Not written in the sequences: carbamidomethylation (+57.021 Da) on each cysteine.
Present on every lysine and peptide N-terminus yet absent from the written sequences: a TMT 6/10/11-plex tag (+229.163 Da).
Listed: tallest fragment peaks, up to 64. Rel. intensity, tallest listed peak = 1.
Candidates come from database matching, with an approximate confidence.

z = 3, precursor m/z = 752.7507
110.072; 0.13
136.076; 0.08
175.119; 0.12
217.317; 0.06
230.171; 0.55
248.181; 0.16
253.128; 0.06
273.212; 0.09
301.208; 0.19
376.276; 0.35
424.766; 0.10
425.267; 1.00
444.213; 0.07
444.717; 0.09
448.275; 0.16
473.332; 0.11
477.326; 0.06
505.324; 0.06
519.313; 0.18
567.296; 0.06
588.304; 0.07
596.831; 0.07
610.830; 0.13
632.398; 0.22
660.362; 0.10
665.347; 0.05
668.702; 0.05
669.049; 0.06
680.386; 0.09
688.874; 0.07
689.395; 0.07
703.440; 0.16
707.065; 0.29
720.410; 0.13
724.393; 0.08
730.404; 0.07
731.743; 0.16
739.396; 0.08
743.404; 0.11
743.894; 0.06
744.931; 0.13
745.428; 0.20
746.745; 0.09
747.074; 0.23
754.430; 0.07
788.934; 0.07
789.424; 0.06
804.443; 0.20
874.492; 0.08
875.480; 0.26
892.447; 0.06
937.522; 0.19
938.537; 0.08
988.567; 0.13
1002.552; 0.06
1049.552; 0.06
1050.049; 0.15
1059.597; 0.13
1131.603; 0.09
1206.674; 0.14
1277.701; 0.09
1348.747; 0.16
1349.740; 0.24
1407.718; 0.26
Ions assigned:
110.072 → imm(H)
230.171 → cleaved tag
253.128 → y2
425.267 → b3(2+)
567.296 → y5
610.830 → b6(2+)
660.362 → b7(2+)
680.386 → y6
688.874 → b8(2+)
730.404 → b9-H2O(2+)
739.396 → b9(2+)
746.745 → prec-H2O(3+)
747.074 → prec-NH3(3+)
788.934 → b10(2+)
937.522 → y9
1002.552 → b14(2+)
1407.718 → y13
Best candidate: FKDPNCVGTVLASRPH
Assignment confidence: very high, 99%
Elemental formula: C94[13C]8H164N26[15N]2O27S
Calculated mass: 2255.2251 Da
Matched intensity: 36%
Bonds covered: 8 of 15
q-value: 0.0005
Protein match: DAZ associated protein 1 (Dazap1, A0A8I6ANV1)
Order taken from the database: F1-D3, P4-C6, A12-R14, P15-H16

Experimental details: Sample origin: Rattus norvegicus. Conditions of this sample: material: adenohypophysis; multiplexed conditions: negative control and GnRH (gonadorelin) treated. Protease used: trypsin. Run on Q Exactive HF, fragmented with HCD.